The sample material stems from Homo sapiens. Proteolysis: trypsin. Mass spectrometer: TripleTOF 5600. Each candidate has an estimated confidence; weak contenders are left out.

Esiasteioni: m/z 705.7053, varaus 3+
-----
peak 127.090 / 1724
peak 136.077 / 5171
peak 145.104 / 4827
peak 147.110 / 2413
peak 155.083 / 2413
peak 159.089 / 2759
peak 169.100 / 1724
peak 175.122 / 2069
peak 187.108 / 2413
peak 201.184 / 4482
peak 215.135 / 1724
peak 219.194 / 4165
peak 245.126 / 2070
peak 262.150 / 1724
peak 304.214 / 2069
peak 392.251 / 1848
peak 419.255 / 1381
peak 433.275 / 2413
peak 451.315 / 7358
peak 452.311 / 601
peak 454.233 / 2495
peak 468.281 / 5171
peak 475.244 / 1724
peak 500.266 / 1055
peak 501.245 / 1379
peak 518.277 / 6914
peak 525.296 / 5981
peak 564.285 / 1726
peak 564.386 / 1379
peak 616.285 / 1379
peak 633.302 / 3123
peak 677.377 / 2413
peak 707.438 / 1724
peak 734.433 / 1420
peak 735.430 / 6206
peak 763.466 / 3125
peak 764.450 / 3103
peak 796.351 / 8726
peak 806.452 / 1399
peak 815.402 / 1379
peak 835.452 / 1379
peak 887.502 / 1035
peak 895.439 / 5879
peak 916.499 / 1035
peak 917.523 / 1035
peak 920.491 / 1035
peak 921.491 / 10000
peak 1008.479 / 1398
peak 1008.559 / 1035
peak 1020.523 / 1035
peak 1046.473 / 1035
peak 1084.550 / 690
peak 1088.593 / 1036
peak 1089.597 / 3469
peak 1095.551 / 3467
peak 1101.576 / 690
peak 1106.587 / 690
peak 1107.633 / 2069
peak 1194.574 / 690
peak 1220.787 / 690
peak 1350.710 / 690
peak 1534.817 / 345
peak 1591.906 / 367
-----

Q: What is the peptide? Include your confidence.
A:
  [iTRAQ8plex]-YGPIADVSIVYDQQSR, confident, 99%

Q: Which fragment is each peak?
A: 136.077 immonium Y; 155.083 GP internal; 169.100 VS-H2O internal; 175.122 y1; 187.108 VS internal; 245.126 y2-NH3; 262.150 y2; 468.281 b1; 500.266 y4-H2O; 501.245 y4-NH3; 518.277 y4; 525.296 b2; 616.285 y5-NH3; 633.302 y5; 735.430 b4; 796.351 y6; 815.402 y15-H2O 2+; 895.439 y7; 921.491 b6; 1089.597 b8-H2O; 1095.551 y9

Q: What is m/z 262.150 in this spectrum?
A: The peak at m/z 262.150 comes from y2, that is, the last 2 residues (SR), charge 1+.